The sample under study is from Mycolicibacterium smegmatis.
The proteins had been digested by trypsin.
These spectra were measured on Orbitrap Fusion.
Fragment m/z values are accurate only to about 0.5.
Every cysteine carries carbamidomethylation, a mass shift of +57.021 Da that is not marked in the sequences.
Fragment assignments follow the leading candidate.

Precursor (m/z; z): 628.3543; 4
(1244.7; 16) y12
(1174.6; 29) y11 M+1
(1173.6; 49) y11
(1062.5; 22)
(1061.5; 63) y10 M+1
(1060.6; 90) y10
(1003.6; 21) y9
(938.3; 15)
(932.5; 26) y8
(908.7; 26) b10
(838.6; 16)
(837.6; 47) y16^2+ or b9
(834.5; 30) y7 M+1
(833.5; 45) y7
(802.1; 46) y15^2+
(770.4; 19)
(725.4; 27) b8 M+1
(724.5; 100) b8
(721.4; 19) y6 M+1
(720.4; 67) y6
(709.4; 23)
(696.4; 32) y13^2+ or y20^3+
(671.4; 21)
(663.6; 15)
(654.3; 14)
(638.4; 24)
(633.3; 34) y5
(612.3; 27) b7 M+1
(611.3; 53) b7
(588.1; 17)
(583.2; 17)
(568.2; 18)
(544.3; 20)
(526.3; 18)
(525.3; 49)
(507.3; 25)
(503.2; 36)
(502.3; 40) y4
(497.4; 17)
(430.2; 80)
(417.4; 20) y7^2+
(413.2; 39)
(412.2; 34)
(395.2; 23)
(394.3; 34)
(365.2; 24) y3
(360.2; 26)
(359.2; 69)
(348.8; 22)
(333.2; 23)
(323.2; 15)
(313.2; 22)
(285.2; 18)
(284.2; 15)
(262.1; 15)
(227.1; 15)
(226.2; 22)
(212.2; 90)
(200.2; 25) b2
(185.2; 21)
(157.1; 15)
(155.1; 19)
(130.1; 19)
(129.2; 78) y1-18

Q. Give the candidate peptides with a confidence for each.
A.
1. AKPGASVLIAPNFAIGAVLSMHFAK | secure, 99%

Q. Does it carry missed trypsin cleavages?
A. No missed cleavages.

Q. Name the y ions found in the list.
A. y3, y4, y5, y6, y7, y8, y9, y10, y11, y12 and y15.